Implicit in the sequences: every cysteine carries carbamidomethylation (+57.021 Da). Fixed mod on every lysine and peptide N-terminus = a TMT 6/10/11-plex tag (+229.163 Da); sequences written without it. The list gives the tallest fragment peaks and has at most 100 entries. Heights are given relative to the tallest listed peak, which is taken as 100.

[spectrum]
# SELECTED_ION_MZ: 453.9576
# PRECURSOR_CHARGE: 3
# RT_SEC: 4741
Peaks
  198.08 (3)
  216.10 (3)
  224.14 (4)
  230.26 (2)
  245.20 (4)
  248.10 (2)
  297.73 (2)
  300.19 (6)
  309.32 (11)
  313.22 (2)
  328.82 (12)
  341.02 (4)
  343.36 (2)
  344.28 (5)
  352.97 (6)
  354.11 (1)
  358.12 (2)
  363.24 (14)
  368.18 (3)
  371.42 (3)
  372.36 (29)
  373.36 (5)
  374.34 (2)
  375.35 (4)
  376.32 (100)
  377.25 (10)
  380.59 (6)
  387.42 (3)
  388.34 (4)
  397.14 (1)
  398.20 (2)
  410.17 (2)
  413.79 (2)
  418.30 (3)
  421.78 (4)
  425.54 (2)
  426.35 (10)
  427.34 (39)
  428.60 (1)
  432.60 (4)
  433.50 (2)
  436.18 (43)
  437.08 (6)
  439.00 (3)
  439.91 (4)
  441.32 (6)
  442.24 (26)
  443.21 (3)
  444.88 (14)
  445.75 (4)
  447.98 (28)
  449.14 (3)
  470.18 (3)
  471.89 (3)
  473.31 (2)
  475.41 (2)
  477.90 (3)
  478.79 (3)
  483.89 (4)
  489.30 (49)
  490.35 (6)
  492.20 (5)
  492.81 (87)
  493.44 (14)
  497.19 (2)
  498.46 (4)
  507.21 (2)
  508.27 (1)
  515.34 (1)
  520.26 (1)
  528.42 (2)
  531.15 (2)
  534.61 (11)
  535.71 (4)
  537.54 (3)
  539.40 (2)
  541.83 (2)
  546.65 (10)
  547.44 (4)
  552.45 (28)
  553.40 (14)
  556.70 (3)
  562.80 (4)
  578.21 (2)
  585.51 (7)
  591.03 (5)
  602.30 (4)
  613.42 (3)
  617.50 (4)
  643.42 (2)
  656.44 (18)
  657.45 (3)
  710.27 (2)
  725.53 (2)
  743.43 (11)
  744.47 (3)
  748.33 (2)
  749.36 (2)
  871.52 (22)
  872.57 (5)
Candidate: ILEASQLK, probability 95%
Modified residues: only the fixed ones; Elemental formula: C56[13C]8H112N12[15N]2O17; Monoisotopic mass: 1358.8539 Da; Explained intensity: 59%; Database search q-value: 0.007; Protein match: DNA-directed RNA polymerase, mitochondrial (POLRMT, O00411); Neutral mass: 1358.851 Da; Residues whose order the peaks leave open: L2-E3
What each peak is: {"309.32": "y3 2+", "328.82": "b4 2+", "343.36": "b1", "363.24": "b5-H2O 2+", "372.36": "b5 2+", "376.32": "y1", "377.25": "y1 iso1", "388.34": "y5 2+", "427.34": "b6-H2O 2+", "436.18": "b6 2+", "447.98": "prec-H2O 3+", "489.30": "y2", "490.35": "y2 iso1", "492.81": "b7 2+", "617.50": "y3", "656.44": "b4", "657.45": "b4 iso1", "743.43": "b5", "744.47": "b5 iso1", "871.52": "b6", "872.57": "b6 iso1"}

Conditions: Species sampled: Homo sapiens. Conditions of this sample: fraction: 17. Digested with trypsin. The peptide ions were fragmented by CID; the mass spectrometer was Orbitrap Fusion Lumos. Fragments were measured at unit resolution, so match them within 0.5 m/z.